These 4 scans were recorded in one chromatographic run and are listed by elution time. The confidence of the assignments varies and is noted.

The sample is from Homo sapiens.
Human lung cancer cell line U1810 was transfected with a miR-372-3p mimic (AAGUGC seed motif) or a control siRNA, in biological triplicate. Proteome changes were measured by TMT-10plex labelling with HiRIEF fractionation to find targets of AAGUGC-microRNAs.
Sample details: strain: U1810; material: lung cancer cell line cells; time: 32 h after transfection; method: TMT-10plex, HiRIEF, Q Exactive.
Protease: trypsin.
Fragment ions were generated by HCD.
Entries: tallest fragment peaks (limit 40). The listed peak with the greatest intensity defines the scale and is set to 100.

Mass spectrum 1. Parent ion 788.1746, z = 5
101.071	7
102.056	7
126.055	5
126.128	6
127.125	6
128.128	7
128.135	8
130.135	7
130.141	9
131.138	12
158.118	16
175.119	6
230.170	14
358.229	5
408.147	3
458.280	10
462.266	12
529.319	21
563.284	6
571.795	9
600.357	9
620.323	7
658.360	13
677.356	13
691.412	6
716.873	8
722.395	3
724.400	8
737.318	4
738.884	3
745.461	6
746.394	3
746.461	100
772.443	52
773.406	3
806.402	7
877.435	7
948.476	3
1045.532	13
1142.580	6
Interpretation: EKPKEVAENQQNQSSDPEEEKGSQPPPAAESQSSLR as its M+1 isotope - 70% / EKPKEVAENQQN(deam)QSSDPEEEKGSQPPPAAESQSSLR - 5% / anything else - 25%
Fragment ions for the leading candidate:
y1	175.119
y4	462.266
y6	677.356
y7	806.402
y8	877.435
y9	948.476
y10	1045.532
y11	1142.580
y11++	571.795
y12++	620.323
y11-NH3++	563.284
a1	102.056
immonium Q	101.071

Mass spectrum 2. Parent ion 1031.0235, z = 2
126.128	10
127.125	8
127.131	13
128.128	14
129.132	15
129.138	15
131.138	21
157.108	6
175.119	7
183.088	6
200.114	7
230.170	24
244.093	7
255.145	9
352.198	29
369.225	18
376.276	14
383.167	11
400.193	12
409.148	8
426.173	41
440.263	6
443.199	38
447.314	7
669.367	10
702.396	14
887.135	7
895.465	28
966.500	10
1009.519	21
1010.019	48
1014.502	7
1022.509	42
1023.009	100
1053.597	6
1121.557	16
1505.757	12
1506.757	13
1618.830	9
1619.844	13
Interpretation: (carb)-RQDLPSSLPEPETQAPPR - 99%
Fragment ions:
y1	175.119
y3	369.225
y4	440.263
y6	669.367
y8	895.465
y10	1121.557
y14	1505.757
y15	1618.830
b1	200.114
b3	443.199
y1-H2O	157.108
y2-NH3	255.145
y3-NH3	352.198
b3-NH3	426.173
precursor-NH3++	1022.509
precursor-NH3++ isotope	1023.009
y14 isotope	1506.757
y15 isotope	1619.844

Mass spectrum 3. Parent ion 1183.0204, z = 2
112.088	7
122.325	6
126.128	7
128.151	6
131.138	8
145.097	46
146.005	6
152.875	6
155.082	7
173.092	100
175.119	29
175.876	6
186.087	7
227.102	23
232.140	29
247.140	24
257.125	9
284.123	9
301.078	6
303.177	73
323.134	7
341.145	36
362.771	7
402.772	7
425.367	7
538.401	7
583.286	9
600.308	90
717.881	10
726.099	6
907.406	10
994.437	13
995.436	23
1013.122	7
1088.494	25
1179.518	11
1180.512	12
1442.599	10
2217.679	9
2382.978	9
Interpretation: TAGQPEGGPGADFGQSC(cam)FPAEAGR as its M+1 isotope - 90%
Fragment ions:
y1	175.119
y2	232.140
y3	303.177
y6	600.308
y8	907.406
y9	994.437
y11	1179.518
b2	173.092
y6-NH3	583.286
b2-H2O	155.082
b4-NH3	341.145
a2	145.097
internal GQ	186.087
internal PE	227.102
internal AGQ	257.125
internal PEG	284.123
immonium R-NH3	112.088
y9 isotope	995.436
y11 isotope	1180.512

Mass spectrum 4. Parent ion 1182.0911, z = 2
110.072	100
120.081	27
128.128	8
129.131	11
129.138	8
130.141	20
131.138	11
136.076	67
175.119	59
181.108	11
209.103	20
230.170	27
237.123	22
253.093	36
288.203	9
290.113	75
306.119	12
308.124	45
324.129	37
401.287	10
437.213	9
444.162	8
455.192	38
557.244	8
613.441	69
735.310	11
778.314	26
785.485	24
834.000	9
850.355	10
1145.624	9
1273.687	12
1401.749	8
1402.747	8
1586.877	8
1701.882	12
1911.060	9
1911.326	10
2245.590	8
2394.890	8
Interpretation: (carb)-TYFAHDALQQC(cam)TVGDIVLLR - 99%
Fragment ions:
y1	175.119
y2	288.203
y3	401.287
y5	613.441
y7	785.485
y10	1145.624
y11	1273.687
y12	1401.749
b2	308.124
b3	455.192
b6	778.314
b2-H2O	290.113
internal AH-CO	181.108
internal AH	209.103
internal HD	253.093
internal AHD	324.129
internal HDAL	437.213
immonium H	110.072
immonium F	120.081
immonium Y	136.076
y12 isotope	1402.747